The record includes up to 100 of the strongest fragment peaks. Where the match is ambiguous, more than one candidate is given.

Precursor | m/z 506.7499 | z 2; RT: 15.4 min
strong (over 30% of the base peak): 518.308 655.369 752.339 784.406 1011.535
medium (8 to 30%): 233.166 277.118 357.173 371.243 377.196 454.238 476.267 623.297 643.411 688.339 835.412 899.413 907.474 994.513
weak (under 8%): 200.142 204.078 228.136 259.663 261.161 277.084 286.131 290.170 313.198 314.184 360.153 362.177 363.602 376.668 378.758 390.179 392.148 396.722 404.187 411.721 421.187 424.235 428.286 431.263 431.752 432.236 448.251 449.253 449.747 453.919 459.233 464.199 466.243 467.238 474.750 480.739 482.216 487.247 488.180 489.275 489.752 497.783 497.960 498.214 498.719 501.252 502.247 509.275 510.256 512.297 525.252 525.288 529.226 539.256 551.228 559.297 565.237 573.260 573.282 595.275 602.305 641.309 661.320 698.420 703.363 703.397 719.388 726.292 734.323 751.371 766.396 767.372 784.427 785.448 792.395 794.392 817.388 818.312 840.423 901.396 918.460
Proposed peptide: LFEM[Oxidation]VMAR - near certain
Chemical formula: C44H73N11O12S2 | Calculated monoisotopic mass: 1011.4882 Da | Explained intensity: 23% | Bonds covered: 5 of 7 | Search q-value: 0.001 | From protein: DNA topoisomerase (Amuc_0898, B2UQJ6) | Protein's organism: Akkermansia muciniphila | Precursor neutral mass: 1011.485 Da | Order not fixed by the main ion series: M6-R8
Ions assigned:
377.196: y3
476.267: y4
623.297: y5
752.339: y6
376.668: y6^2+
899.413: y7
261.161: b2
459.233: y4-17
559.297: y5-64
688.339: y6-64
734.323: y6-18
835.412: y7-64
233.166: a2
474.750: precursor-64^2+

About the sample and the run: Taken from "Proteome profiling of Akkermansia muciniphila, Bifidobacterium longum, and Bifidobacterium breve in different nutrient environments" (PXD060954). The analysed material came from Akkermansia muciniphila ATCC BAA-835. The proteins were cleaved with trypsin. The measurements were made on timsTOF Pro.